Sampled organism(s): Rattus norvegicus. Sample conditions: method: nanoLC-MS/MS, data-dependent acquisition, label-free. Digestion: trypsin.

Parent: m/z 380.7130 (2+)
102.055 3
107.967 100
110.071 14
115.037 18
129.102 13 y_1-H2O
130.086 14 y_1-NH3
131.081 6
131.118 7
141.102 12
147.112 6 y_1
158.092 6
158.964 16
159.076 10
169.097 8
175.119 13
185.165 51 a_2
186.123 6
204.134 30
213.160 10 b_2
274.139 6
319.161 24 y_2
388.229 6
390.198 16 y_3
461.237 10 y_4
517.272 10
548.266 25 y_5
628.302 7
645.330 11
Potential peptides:
#1 VLSAAD(cam)K 75%